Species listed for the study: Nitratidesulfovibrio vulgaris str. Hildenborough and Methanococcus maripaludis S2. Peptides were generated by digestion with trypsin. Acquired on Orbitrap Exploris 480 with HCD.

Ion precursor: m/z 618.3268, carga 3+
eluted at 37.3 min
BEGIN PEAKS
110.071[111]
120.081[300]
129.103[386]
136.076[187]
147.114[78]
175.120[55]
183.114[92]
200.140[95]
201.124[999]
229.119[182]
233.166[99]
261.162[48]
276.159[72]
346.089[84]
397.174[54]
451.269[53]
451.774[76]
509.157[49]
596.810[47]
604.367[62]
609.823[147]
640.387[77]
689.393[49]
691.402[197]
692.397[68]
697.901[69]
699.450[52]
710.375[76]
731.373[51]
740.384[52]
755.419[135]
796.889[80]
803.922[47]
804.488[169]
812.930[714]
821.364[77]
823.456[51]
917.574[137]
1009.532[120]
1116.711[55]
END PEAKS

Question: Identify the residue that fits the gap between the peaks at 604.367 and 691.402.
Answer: A gap of 87.035 fits serine (S), residue mass 87.032.

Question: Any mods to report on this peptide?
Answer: No, there is none to report.

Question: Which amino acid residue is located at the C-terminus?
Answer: The residue is lysine (K).

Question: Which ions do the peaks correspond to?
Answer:
129.103,y1-H2O
136.076,Imm-Y
147.114,y1
200.140,int. AK
201.124,a2
229.119,b2
276.159,y2
346.089,int. DDD
509.157,int. DDDY
604.367,y5
640.387,y11^2
689.393,y12-NH3^2
691.402,y6
697.901,y12^2
755.419,y13^2
803.922,y14-H2O^2
804.488,y7
812.930,y14^2
917.574,y8
1116.711,y10

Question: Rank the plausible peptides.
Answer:
#1 DLDDDYAKILSSLKEK (prob. 99%)

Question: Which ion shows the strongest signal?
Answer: For m/z 201.124, the assignment is a2: the first 2 residues (DL), charge 1+, minus CO.

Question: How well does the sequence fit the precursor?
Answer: Theoretical m/z 618.3228; mass error +6.5 ppm.

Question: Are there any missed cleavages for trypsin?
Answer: Cleavage was missed after K8 and K14, for a total of 2.